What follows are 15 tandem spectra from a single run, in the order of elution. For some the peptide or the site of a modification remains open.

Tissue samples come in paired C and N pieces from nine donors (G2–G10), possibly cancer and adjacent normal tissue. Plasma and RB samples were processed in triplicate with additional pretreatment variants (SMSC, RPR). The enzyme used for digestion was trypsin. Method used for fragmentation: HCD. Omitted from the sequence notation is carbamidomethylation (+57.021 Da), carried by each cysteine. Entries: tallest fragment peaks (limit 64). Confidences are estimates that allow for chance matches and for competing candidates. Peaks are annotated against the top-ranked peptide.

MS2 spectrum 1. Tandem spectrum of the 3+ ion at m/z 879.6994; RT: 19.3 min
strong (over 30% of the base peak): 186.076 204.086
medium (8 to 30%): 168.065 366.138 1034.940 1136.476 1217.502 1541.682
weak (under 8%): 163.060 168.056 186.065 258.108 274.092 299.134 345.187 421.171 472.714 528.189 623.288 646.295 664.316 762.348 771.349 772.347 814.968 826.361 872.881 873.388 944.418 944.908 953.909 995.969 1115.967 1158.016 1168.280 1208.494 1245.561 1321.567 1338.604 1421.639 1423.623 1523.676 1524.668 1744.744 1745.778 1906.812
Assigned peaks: b2+ +EQ = 258.108; b3+ +Y = 421.171; ox HexNAc-2H2O = 168.065; ox HexNAc-H2O = 186.076; ox HexNAc = 204.086; ox HexHexNAc = 366.138; ox Hex2HexNAc = 528.189; Y1++ = 771.349; Y2++ = 872.881; Y3++ = 953.909; Y4++ = 1034.940; Y5++ = 1115.967; Y0+ = 1338.604; Y1+ = 1541.682; Y2+ = 1744.744; Y3+ = 1906.812; Y2++ M+1 = 873.388
Best hit: EQYIHEN[Glycan:HexNAc4Hex3]YSR - 0.90
Chemical formula: C108H165N21O55 | Theoretical neutral mass: 2636.0760 Da | Backbone bonds with an ion: 2 of 9 | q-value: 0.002

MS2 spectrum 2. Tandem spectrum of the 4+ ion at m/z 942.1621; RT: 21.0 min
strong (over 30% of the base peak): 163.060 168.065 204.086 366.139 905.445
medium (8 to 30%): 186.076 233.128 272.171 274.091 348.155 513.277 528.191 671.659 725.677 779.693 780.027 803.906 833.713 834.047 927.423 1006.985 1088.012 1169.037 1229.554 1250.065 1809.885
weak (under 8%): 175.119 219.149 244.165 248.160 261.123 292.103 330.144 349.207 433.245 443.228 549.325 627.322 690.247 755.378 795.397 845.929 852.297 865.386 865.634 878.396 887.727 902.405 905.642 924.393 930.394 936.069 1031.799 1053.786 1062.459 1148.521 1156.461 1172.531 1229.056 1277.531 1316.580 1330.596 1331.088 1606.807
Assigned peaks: y2+ +TK = 248.160; y3+ +T = 349.207; y5+ +SL = 549.325; a2+ = 219.149; ox HexNAc-2H2O = 168.065; ox HexNAc-H2O = 186.076; ox HexNAc = 204.086; ox HexHexNAc = 366.139; ox Hex2HexNAc = 528.191; Y2+++ = 671.659; Y3+++ = 725.677; Y4+++ = 779.693; Y0++ = 803.906; Y5+++ = 833.713; Y1++ = 905.445; Y2++ = 1006.985; Y3++ = 1088.012; Y4++ = 1169.037; Y5++ = 1250.065; Y0+ = 1606.807; Y1+ = 1809.885; Y4+++ M+1 = 780.027; Y5+++ M+1 = 834.047
Best hit: FVEGSHNSTVSLTTK plus an N-glycan near 2159 Da; its composition is open - 0.90

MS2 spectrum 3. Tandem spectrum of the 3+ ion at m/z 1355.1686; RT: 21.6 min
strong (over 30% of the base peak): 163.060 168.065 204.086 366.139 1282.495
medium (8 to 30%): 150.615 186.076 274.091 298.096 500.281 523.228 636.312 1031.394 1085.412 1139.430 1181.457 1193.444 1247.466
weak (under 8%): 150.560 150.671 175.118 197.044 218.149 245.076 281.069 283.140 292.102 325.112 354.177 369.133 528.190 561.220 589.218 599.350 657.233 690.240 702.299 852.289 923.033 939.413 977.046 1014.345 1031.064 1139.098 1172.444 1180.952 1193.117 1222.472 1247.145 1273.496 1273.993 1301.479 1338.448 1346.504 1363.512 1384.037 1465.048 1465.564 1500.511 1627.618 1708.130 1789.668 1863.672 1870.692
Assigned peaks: y1+ +R = 175.118; y4+ +STC = 523.228; y5+ +I = 636.312; y8+ +STD = 939.413; b2+ +CH = 298.096; b3+ +A = 369.133; b5+ +GY = 589.218; b6+ +I = 702.299; a5+ = 561.220; ox HexNAc-2H2O = 168.065; ox HexNAc-H2O = 186.076; ox HexNAc = 204.086; ox HexHexNAc = 366.139; ox Hex2HexNAc = 528.190; Y2+++ = 923.033; Y3+++ = 977.046; Y4+++ = 1031.064; Y0++ = 1180.952; Y1++ = 1282.495; Y2++ = 1384.037; Y3++ = 1465.048; Y4+++ M+1 = 1031.394; Y0++ M+1 = 1181.457
Best hit: CHAGYIGDNCNCSTDISTCR carrying about 1703 Da of N-glycan of unsettled composition - 0.90

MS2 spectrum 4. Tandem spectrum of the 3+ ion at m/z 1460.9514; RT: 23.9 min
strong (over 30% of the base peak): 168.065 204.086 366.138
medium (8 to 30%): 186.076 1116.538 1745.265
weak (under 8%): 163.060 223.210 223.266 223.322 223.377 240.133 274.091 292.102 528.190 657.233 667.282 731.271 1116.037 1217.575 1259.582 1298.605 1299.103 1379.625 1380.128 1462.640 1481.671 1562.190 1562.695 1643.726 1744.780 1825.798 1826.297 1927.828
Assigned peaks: nothing assigned
Best hit: no peptide assigned

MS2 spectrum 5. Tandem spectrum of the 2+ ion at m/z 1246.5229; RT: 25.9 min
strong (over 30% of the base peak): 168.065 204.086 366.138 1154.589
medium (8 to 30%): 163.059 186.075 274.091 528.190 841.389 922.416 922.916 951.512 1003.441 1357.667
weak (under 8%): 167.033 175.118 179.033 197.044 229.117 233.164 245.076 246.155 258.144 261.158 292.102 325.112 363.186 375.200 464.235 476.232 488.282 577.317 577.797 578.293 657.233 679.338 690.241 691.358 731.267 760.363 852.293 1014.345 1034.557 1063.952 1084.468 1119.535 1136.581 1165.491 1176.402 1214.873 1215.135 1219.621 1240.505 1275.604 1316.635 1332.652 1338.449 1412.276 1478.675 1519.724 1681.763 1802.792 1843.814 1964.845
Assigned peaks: y3+ +SEK = 363.186; y4+ +T = 464.235; y5+ +L = 577.317; y6+ +N = 691.358; b2+ +FL = 261.158; b3+ +N = 375.200; b4+ +L = 488.282; y2-H2O+ = 258.144; a2+ = 233.164; ox HexNAc-2H2O = 168.065; ox HexNAc-H2O = 186.075; ox HexNAc = 204.086; ox HexHexNAc = 366.138; ox Hex2HexNAc = 528.190; Y1++ = 577.797; Y2++ = 679.338; Y3++ = 760.363; Y4++ = 841.389; Y5++ = 922.416; Y0+ = 951.512; Y1+ = 1154.589; Y2+ = 1357.667; Y3+ = 1519.724; Y4+ = 1681.763; Y5+ = 1843.814; Y5++ M+1 = 922.916
Best hit: FLNLTSEK plus an N-glycan near 1541 Da; its composition is open - 0.90

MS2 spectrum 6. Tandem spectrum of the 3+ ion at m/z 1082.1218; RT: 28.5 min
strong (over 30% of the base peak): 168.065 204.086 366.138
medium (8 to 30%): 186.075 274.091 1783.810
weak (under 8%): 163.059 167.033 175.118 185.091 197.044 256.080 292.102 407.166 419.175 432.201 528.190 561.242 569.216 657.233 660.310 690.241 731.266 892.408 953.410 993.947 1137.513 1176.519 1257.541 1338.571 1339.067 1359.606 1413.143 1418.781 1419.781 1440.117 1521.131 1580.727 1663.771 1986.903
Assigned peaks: y1+ +R = 175.118; y3+ +PC = 432.201; y4+ +E = 561.242; y5+ +V = 660.310; ox HexNAc-2H2O = 168.065; ox HexNAc-H2O = 186.075; ox HexNAc = 204.086; ox HexHexNAc = 366.138; ox Hex2HexNAc = 528.190; Y1++ = 892.408; Y2++ = 993.947; Y0+ = 1580.727; Y1+ = 1783.810; Y2+ = 1986.903
Best hit: TFNLNTTEVEPCR carrying about 1664 Da of N-glycan of unsettled composition - 0.90

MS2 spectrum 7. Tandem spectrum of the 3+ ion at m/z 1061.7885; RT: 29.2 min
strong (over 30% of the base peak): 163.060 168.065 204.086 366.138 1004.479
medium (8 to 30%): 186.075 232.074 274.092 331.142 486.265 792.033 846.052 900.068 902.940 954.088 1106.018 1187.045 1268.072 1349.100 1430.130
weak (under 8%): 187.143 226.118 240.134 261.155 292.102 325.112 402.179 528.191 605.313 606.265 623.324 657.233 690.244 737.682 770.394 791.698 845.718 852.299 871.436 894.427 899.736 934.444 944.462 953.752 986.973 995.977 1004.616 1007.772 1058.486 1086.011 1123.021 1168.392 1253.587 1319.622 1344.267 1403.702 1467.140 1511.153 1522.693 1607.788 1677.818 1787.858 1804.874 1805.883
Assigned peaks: y2+ +NK = 261.155; y4+ +PQ = 486.265; y5+ +H = 623.324; y6+ +F = 770.394; y7+ +T = 871.436; y12+ = 1403.702; b2+ +AC = 232.074; b3+ +V = 331.142; b4+ +A = 402.179; b6+ +GF = 606.265; b9+ +TNI = 934.444; b12+ +TFH = 1319.622; ox HexNAc-2H2O = 168.065; ox HexNAc-H2O = 186.075; ox HexNAc = 204.086; ox HexHexNAc = 366.138; ox Hex2HexNAc = 528.191; Y2+++ = 737.682; Y3+++ = 791.698; Y4+++ = 845.718; Y5+++ = 899.736; Y0++ = 902.940; Y1++ = 1004.479; Y2++ = 1106.018; Y3++ = 1187.045; Y4++ = 1268.072; Y5++ = 1349.100; Y0+ = 1804.874; internal PQ = 226.118; Y3+++ M+1 = 792.033; Y4+++ M+1 = 846.052; Y5+++ M+1 = 900.068; Y0+ M+1 = 1805.883
Best hit: ACVAGFTNITFHPQNK carrying about 1378 Da of N-glycan of unsettled composition - 0.90

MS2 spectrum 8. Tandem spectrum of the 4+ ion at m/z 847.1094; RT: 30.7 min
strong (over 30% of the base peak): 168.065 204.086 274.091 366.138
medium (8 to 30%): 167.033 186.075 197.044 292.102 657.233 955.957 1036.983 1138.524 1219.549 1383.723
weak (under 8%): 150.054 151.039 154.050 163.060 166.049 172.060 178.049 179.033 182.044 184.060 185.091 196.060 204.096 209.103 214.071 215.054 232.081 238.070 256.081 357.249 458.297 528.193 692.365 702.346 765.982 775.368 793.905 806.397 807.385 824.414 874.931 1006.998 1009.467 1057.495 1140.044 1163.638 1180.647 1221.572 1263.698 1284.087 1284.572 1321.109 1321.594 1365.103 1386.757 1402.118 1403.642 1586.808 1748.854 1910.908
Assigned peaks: y3+ +PLK = 357.249; y4+ +T = 458.297; b2+ +HA = 209.103; b7+ = 824.414; b7-H2O+ = 806.397; b7-NH3+ = 807.385; ox HexNAc-2H2O = 168.065; ox HexNAc-H2O = 186.075; ox HexNAc = 204.086; ox NeuAc-H2O = 274.091; ox NeuAc = 292.102; ox HexHexNAc = 366.138; ox Hex2HexNAc = 528.193; ox HexHexNAcNeuAc = 657.233; Y1++ = 692.365; Y2++ = 793.905; Y3++ = 874.931; Y4++ = 955.957; Y5++ = 1036.983; Y0+ = 1180.647; Y1+ = 1383.723; Y2+ = 1586.808; Y3+ = 1748.854; Y4+ = 1910.908
Best hit: HAN[Glycan:HexNAc4Hex5NeuAc2]WTLTPLK - 0.90
Chemical formula: C139H221N21O75 | Theoretical neutral mass: 3384.4125 Da | Backbone bonds with an ion: 3 of 9 | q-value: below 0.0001

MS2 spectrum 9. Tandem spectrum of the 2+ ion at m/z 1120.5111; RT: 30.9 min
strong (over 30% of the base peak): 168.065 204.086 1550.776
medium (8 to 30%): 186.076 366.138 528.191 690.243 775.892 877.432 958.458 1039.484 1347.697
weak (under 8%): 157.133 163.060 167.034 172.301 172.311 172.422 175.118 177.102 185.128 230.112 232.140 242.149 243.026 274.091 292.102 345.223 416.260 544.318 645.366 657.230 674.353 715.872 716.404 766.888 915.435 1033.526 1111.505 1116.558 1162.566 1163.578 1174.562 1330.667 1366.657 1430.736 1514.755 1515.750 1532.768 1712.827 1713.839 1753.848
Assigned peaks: y1+ +R = 175.118; y2+ +G = 232.140; y3+ +L = 345.223; y4+ +A = 416.260; y5+ +Q = 544.318; y6+ +T = 645.366; y7+ +A = 716.404; y11+ = 1163.578; b2+ +AL = 185.128; b3+ +G = 242.149; b11+ = 1116.558; a2+ = 157.133; ox HexNAc-2H2O = 168.065; ox HexNAc-H2O = 186.076; ox HexNAc = 204.086; ox HexHexNAc = 366.138; ox Hex2HexNAc = 528.191; Y0++ = 674.353; Y1++ = 775.892; Y2++ = 877.432; Y3++ = 958.458; Y4++ = 1039.484; Y0+ = 1347.697; Y1+ = 1550.776; Y2+ = 1753.848; internal TQ = 230.112
Best hit: ALGFENATQALGR, glycosylated (about 892 Da of glycan, composition uncertain) - 0.90

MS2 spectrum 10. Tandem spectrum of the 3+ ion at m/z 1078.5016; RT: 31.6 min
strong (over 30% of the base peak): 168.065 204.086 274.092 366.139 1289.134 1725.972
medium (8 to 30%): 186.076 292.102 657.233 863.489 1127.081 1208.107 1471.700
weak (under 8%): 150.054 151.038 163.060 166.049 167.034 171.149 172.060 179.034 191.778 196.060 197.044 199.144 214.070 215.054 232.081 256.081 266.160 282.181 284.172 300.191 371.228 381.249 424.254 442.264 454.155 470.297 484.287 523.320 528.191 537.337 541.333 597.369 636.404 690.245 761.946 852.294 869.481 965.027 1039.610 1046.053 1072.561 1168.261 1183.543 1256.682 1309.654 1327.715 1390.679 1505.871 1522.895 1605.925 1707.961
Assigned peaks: y2+ +HK = 284.172; y4+ +SI = 484.287; y5+ +I = 597.369; y8+ +GTN = 869.481; b2+ +VV = 199.144; b3+ +T = 300.191; b5+ +VA = 470.297; b6+ +A = 541.333; b11+ = 1039.610; y2-H2O+ = 266.160; b3-H2O+ = 282.181; b4-H2O+ = 381.249; b6-H2O+ = 523.320; b7-H2O+ = 636.404; a2+ = 171.149; ox HexNAc-2H2O = 168.065; ox HexNAc-H2O = 186.076; ox HexNAc = 204.086; ox NeuAc-H2O = 274.092; ox NeuAc = 292.102; ox HexHexNAc = 366.139; ox Hex2HexNAc = 528.191; ox HexHexNAcNeuAc = 657.233; Y0++ = 761.946; Y1++ = 863.489; Y2++ = 965.027; Y3++ = 1046.053; Y4++ = 1127.081; Y5++ = 1208.107; Y0+ = 1522.895; Y1+ = 1725.972; internal VTVA = 371.228
Best hit: VVTVAALGTN[Glycan:HexNAc3Hex5NeuAc1]ISIHK - 0.90
Chemical formula: C133H225N23O68 | Theoretical neutral mass: 3232.4855 Da | Backbone bonds with an ion: 8 of 14 | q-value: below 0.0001

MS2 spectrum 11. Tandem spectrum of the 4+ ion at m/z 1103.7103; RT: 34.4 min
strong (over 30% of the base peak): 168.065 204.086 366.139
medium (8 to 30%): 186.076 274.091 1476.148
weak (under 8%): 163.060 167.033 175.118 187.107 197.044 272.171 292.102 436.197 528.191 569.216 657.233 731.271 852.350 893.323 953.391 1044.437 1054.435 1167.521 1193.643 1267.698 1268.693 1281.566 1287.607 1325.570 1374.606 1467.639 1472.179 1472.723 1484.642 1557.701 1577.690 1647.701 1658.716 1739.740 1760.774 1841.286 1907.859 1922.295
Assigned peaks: y1+ +R = 175.118; y3+ +TC = 436.197; y6+ +CQQ = 852.350; y7+ +T = 953.391; y8+ +T = 1054.435; y9+ +L = 1167.521; y10+ +N = 1281.566; y12+ +LY = 1557.701; b10+ = 1044.437; b13+ +FLY = 1467.639; a2+ = 187.107; ox HexNAc-2H2O = 168.065; ox HexNAc-H2O = 186.076; ox HexNAc = 204.086; ox HexHexNAc = 366.139; ox Hex2HexNAc = 528.191; Y0++ = 1374.606; Y1++ = 1476.148; Y2++ = 1577.690; Y3++ = 1658.716; Y4++ = 1739.740
Best hit: DVGSCPNSQVFLYNLTTCQQTCR plus an N-glycan near 1664 Da; its composition is open - 0.90

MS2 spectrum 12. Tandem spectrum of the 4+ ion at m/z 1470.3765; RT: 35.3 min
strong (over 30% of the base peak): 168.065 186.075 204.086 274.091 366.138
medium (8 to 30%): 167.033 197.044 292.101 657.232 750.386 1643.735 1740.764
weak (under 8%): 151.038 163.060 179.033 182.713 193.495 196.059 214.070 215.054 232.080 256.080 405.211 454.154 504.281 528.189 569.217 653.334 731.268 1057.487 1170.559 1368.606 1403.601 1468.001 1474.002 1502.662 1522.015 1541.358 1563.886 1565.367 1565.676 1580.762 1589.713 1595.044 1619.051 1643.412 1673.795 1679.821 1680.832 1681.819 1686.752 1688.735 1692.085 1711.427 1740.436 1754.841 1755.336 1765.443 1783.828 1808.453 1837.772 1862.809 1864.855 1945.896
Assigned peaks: nothing assigned
Best hit: no peptide assigned

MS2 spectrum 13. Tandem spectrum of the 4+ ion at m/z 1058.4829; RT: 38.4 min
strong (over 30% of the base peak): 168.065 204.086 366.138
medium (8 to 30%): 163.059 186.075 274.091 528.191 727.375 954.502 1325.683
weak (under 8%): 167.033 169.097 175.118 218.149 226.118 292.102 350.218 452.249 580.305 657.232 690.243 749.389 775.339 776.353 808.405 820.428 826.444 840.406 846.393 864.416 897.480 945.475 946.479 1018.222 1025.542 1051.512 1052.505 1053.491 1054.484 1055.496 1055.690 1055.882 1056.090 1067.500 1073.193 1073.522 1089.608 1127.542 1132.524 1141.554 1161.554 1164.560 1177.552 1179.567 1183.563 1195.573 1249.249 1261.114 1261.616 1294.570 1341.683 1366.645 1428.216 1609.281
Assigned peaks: nothing assigned
Best hit: unknown

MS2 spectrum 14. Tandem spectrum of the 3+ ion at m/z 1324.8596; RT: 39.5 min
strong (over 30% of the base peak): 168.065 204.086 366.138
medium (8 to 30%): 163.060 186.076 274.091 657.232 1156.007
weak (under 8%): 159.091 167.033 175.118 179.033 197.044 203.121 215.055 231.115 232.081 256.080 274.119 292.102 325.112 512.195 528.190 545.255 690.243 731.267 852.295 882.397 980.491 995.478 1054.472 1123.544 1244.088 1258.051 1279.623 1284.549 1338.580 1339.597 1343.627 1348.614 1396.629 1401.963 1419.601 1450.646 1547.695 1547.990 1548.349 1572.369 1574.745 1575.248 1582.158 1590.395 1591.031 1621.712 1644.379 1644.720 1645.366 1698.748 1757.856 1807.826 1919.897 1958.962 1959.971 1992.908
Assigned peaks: nothing assigned
Best hit: no peptide assigned

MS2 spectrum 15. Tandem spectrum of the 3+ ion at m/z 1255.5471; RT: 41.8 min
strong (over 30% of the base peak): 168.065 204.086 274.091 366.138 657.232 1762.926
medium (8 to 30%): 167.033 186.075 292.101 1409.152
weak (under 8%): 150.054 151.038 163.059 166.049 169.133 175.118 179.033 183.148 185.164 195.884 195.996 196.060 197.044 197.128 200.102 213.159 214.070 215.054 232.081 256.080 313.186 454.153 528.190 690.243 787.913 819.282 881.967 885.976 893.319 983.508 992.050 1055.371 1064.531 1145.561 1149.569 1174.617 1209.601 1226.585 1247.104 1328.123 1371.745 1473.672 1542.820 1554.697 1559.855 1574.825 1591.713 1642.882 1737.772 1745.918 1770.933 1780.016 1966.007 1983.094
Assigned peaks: y1+ +R = 175.118; b2+ +AQ = 200.102; b3+ +L = 313.186; ox HexNAc-2H2O = 168.065; ox HexNAc-H2O = 186.075; ox HexNAc = 204.086; ox NeuAc-H2O = 274.091; ox NeuAc = 292.101; ox HexHexNAc = 366.138; ox Hex2HexNAc = 528.190; ox HexHexNAcNeuAc = 657.232; Y1++ = 881.967; Y2++ = 983.508; Y3++ = 1064.531; Y4++ = 1145.561; Y5++ = 1226.585; Y0+ = 1559.855; Y1+ = 1762.926; Y2+ = 1966.007
Best hit: AQLLQGLGFN[Glycan:HexNAc4Hex5NeuAc2]LTER - 0.90
Chemical formula: C153H250N26O82 | Theoretical neutral mass: 3763.6192 Da | Backbone bonds with an ion: 3 of 13 | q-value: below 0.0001